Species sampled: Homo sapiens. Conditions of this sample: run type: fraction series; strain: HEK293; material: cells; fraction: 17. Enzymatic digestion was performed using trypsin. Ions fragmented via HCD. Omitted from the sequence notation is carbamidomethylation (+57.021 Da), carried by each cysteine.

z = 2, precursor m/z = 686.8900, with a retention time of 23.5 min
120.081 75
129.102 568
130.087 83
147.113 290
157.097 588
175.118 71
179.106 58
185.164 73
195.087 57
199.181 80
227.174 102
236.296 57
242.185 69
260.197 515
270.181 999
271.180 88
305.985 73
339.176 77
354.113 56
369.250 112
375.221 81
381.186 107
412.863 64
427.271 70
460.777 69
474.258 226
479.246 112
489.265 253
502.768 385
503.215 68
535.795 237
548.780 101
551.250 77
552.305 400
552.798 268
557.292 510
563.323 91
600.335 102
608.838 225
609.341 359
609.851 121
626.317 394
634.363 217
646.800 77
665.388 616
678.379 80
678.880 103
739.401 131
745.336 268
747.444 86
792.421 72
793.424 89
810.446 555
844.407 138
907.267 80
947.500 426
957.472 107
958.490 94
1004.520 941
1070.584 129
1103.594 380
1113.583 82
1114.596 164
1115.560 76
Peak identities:
129.102: a1
130.087: y1-NH3
147.113: y1
157.097: b1
195.087: internal GH
242.185: a2
260.197: y2
270.181: b2
369.250: b3
375.221: y3
474.258: y8^2
489.265: y4
502.768: y9^2
548.780: b10-NH3^2
552.305: y10^2
557.292: b10^2
563.323: b5
600.335: y11-NH3^2
608.838: y11^2
626.317: y5
634.363: b6
678.379: p-NH3^2
678.880: p-NH3^2 iso1
739.401: y6
747.444: b7
792.421: y7-H2O
793.424: y7-NH3
810.446: y7
947.500: y8
1004.520: y9
1103.594: y10
1113.583: b10
Proposed sequence: (+43.01)-ILVGHALHNDLK
Probability: 0.99
Lower-ranked matches: none close
PTMs: carbamylation on the N-terminus
Theoretical neutral mass: 1371.7623 Da
Mass error: +2.3 ppm
Matched intensity: 69%
Cleavages seen: 11 of 11
Source protein: RNA exonuclease 4 (REXO4, Q9GZR2)
Protein positions: 322-333
Order not fixed by the main ion series: none